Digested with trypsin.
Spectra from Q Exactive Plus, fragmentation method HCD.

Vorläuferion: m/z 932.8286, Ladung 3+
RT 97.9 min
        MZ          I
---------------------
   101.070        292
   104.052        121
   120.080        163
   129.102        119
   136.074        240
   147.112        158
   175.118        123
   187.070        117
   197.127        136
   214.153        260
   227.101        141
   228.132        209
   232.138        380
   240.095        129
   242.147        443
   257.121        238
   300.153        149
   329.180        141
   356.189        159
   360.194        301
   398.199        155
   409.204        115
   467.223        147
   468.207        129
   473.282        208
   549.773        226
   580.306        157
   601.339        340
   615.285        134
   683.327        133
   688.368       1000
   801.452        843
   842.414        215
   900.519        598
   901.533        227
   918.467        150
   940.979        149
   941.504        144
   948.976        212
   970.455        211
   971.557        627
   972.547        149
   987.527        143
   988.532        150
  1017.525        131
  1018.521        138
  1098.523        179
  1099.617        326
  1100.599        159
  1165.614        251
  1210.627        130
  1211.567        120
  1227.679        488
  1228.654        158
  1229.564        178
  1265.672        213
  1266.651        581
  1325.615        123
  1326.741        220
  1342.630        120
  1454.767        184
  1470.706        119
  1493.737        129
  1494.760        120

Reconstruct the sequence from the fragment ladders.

Precursor neutral mass is 2795.464 Da (m/z 932.8286, charge state 3+).

With water plus a proton (19.018) as the starting point, the y ladder from the C-terminus reads:
y1 175.118: +156.100 = R
y2 232.138: +57.020 = G
y3 360.194: +128.056 = Q
y4 473.282: +113.088 = L/I
y5 601.339: +128.057 = Q
y6 688.368: +87.029 = S
y7 801.452: +113.084 = L/I
y8 900.519: +99.067 = V
y9 971.557: +71.038 = A
y10 1099.617: +128.060 = Q
y11 1227.679: +128.062 = Q
y12 1326.741: +99.062 = V
From the final y ion to the full peptide (MH+): 1469.73 = a gap, left open

With a proton (1.007) as the starting point, the b ladder from the N-terminus reads:
b2 242.147: +241.140 = a gap that may be L/I + Q (this step gives no order)
b3 329.180: +87.033 = S
b? 842.414: +513.234 = a gap, left open
b? 1098.523: +256.109 = a gap consistent with Q + Q
b? 1229.564: +131.041 = M
b? 1470.706: +241.142 = a gap that may be L/I + Q (this step gives no order)

These singly charged ions give only part of the sequence: {241.140}S{513.234}{256.109}M{241.142}VQQAVLSQLQGR. Any L could be I.

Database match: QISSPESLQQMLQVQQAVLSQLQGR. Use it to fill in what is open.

241.140 = QI (calculated 241.143)
513.234 = SPESL (calculated 513.243)
256.109 = QQ (calculated 256.117)
241.142 = LQ (calculated 241.143)
The peptide's calculated mass is 2795.460 Da.

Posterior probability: 0.98
Annotated peaks: 688.368 = y6, 801.452 = y7, 971.557 = y9, 900.519 = y8, 1227.679 = y11, 242.147 = b2, 232.138 = y2, 601.339 = y5, 1099.617 = y10, 360.194 = y3, 101.070 = a1, 214.153 = a2, 257.121 = int(QQ), 1326.741 = y12, 842.414 = b8, 228.132 = int(QV), 473.282 = y4, 1098.523 = b10, 1229.564 = b11, 356.189 = int(QVQ), 398.199 = b4-H2O, 227.101 = int(PE), 329.180 = b3, 683.327 = int(PESLQQ), 1210.627 = y11-NH3, 1325.615 = b12-NH3, 175.118 = y1, 104.052 = imm. M, 1211.567 = b11-H2O, 1470.706 = b13